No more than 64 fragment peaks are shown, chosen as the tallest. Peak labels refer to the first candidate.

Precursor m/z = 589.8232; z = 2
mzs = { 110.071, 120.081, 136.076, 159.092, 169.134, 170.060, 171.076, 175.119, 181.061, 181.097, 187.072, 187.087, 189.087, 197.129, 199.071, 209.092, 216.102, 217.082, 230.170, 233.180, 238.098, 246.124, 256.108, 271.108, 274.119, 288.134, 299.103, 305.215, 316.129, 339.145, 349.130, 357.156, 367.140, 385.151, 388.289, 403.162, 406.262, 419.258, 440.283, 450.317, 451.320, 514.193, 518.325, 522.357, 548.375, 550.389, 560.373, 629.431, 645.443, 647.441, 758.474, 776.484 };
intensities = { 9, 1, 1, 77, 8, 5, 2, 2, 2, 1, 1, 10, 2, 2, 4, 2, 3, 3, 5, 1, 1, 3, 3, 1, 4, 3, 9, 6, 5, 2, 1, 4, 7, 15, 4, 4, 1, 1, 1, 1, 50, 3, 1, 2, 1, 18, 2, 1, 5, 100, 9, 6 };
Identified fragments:
imm. W	159.09
internal-PV-CO	169.13
a(2)	189.09
internal-PV	197.13
b(2)-H2O	199.07
b(2)	217.08
internal-SW-CO	246.12
internal-SW-H2O	256.11
internal-SW	274.12
internal-WE-CO	288.13
tag ion	305.22
internal-WE	316.13
b(3)-H2O	385.15
b(3)	403.16
y(1)	451.32
b(4)-H2O	514.19
y(2)	550.39
y(3)-H2O	629.43
y(3)	647.44
y(4)-H2O	758.47
y(4)	776.48
Hits:
1. ESWEPVK(+304.21) [98%]
PTMs: a TMTpro tag on K7
Formula: C48[13C]7H84N10[15N]2O16
Theoretical neutral mass: 1177.6304 Da
Mass error: +1.2 ppm
Backbone bonds with an ion: 5 of 6
Taxon: Rattus norvegicus
Residues whose order the peaks leave open: E1-S2

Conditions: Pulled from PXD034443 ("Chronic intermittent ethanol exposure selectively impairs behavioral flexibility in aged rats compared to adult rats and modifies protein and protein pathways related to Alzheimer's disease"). The origin of the sample is Rattus norvegicus. Recorded for this sample: material: hippocampus; time: young adult (8 weeks old at start); tmt mix: ethanol gavage and water gavage rats; fraction: 12. The digesting enzyme was trypsin. These spectra were measured on Q Exactive HF.